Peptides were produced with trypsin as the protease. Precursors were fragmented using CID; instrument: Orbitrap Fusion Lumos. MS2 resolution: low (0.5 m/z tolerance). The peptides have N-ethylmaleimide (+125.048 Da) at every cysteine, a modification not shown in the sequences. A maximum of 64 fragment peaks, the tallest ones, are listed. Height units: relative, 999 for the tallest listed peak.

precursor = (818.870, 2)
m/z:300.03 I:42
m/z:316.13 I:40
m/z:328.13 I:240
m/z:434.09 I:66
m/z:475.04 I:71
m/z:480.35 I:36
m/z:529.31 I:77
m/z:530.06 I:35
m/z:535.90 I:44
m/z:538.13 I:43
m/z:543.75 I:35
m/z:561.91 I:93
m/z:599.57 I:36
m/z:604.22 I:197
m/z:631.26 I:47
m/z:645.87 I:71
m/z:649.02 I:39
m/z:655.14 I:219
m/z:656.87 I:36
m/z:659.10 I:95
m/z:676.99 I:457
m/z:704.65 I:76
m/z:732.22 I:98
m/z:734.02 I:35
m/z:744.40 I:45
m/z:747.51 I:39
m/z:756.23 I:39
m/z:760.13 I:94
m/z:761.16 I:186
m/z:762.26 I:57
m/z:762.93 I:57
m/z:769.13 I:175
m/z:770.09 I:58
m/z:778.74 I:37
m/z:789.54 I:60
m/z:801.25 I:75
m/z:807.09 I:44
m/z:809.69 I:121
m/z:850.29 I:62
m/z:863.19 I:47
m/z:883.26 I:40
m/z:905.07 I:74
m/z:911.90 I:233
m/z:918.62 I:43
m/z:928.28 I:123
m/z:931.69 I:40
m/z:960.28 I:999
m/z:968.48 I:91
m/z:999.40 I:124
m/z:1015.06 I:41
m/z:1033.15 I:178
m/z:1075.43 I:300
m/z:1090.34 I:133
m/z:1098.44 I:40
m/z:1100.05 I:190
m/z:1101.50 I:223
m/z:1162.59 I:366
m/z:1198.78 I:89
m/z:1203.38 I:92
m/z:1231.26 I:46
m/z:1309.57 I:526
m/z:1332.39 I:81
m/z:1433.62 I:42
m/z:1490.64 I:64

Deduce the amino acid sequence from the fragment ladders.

Precursor: m/z 818.870; charge: 2+; neutral mass: 1635.725 Da.

y ions: C-terminus first, starting mass water plus a proton (19.018):
y 434.09: +415.07 = an unassigned stretch
y 604.22: +170.13 = maybe A + V, or G + L/I; order not shown
y 732.22: +128.00 = K/Q
y 863.19: +130.97 = M
y 960.28: +97.09 = P
y 1075.43: +115.15 = D
y 1162.59: +87.16 = S
y 1309.57: +146.98 = F
Gap from the last y ion to MH+: 327.16 = maybe C(+125.05) + V; order not shown

Here is the b series, read from the N-terminus and starting from a proton (1.007):
b2 328.13: +327.12 = maybe C(+125.05) + V; order not shown
b3 475.04: +146.91 = F
b4 561.91: +86.87 = S
b5 676.99: +115.08 = D
b 905.07: +228.08 = an unassigned stretch
b 1033.15: +128.08 = K/Q
b 1090.34: +57.19 = G
b 1203.38: +113.04 = L/I
b 1332.39: +129.01 = E
b 1490.64: +158.25 = maybe A + S, or G + T; order not shown
Last b ion to MH+ minus water: 128.08 = K/Q

Combined: <327.12>FSDPM(K/Q)GLE<158.25>(K/Q). These steps give only the mass of each gap. L is written for L/I.

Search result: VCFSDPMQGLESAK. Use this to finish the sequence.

327.12 Da is VC[Nethylmaleimide], whose residues add up to 327.125.
158.25 Da is SA, whose residues add up to 158.069.
The peptide's calculated mass is 1635.727 Da.

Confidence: 99%
Annotated peaks:
300.03 a2
328.13 b2
434.09 y4
475.04 b3
538.13 y10^2
561.91 b4
604.22 y6
649.02 a5
655.14 y12^2
659.10 b5-18
676.99 b5
732.22 y7
756.23 b6-18
769.13 y13^2
809.69 precursor-18^2
863.19 y8
905.07 b7
960.28 y9
1033.15 b8
1075.43 y10
1090.34 b9
1162.59 y11
1203.38 b10
1309.57 y12
1332.39 b11
1490.64 b13